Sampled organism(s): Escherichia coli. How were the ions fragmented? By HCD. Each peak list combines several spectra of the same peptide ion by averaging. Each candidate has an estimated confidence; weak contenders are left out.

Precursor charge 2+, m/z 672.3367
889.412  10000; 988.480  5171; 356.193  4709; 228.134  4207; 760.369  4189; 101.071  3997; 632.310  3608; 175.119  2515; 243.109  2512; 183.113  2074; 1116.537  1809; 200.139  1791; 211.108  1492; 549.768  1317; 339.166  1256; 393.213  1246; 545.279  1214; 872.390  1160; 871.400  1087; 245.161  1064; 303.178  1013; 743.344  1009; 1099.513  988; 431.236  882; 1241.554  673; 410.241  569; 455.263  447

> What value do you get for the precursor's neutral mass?
Multiplying (m/z − 1.00728) by 2 gives a neutral mass of 1342.659 Da.

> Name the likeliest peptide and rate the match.
  LNQVEQSNQQR (99%)

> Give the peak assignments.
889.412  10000 y7; 988.480  5171 y8; 356.193  4709 b3; 228.134  4207 b2; 760.369  4189 y6; 101.071  3997 Imm-Q; 632.310  3608 y5; 175.119  2515 y1; 243.109  2512 int(NQ); 183.113  2074 ?; 1116.537  1809 y9; 200.139  1791 a2; 211.108  1492 b2-NH3; 549.768  1317 y9-H2O++; 339.166  1256 b3-NH3; 393.213  1246 ?; 545.279  1214 y4; 872.390  1160 y7-NH3; 871.400  1087 y7-H2O; 245.161  1064 ?; 303.178  1013 y2; 743.344  1009 y6-NH3; 1099.513  988 y9-NH3; 431.236  882 y3; 1241.554  673 ?; 410.241  569 ?; 455.263  447 b4

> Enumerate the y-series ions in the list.
y1, y2, y3, y4, y5, y6, y7, y8 and y9.

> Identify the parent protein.
Methyl-accepting chemotaxis protein IV (tap, P07018), residues 40 to 50.

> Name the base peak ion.
m/z: 889.412 | Ion: y7 | Description: the last 7 residues (EQSNQQR), charge 1+